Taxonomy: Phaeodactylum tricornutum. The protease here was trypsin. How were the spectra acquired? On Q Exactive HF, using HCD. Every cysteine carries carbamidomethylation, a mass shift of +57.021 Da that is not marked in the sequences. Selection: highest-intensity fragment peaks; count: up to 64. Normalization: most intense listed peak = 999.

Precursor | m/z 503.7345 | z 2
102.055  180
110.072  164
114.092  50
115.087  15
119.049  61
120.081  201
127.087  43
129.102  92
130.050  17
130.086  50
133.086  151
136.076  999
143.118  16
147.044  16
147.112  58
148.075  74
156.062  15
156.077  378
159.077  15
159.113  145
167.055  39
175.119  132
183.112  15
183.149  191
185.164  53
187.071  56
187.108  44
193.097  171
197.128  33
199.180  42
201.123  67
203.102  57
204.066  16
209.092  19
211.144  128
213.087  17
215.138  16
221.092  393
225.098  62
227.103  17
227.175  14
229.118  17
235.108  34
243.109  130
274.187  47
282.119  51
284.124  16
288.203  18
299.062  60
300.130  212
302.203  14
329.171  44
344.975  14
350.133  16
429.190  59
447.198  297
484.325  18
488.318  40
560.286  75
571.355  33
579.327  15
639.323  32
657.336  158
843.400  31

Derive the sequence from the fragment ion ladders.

At charge 2+, a precursor m/z of 503.7345 gives a neutral mass of 1005.454 Da.

With water plus a proton (19.018) as the starting point, the y ladder from the C-terminus reads:
y1 156.077: +137.059 = H
y2 243.109: +87.032 = S
y3 300.130: +57.021 = G
y4 447.198: +147.068 = F
y5 560.286: +113.088 = L/I
y6 657.336: +97.050 = P
y 843.400: +186.064 = perhaps W, or A + D, or E + G (order unknown)
What remains between the final y ion and the whole peptide (MH+)? 163.06 = Y

b ladder from the N-terminus, baseline proton = 1.007:
b2 221.092: +220.085 = perhaps G + Y (order unknown)
b3 350.133: +129.041 = E

Joining the ladders at b 221.092 and y 843.400: 57.02 = G

For the matched peptide, YGEPLFGSH, the calculated mass is 1005.456 Da. Note that the steps do not separate L from I.

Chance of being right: 99%
Fragment assignments:
| m/z | ion |
|---|---|
| 156.077 | y1 |
| 243.109 | y2 |
| 300.130 | y3 |
| 447.198 | y4 |
| 560.286 | y5 |
| 657.336 | y6 |
| 329.171 | y6^2 |
| 843.400 | y8 |
| 221.092 | b2 |
| 350.133 | b3 |
| 225.098 | y2-18 |
| 282.119 | y3-18 |
| 429.190 | y4-18 |
| 639.323 | y6-18 |
| 193.097 | a2 |
| 159.077 | internal-GE-28 |
| 183.149 | internal-PL-28 |
| 187.071 | internal-GE |
| 209.092 | internal-EP-18 |
| 211.144 | internal-PL |
| 227.103 | internal-EP |
| 284.124 | internal-GEP |
| 102.055 | immonium E |
| 110.072 | immonium H |
| 120.081 | immonium F |
| 136.076 | immonium Y |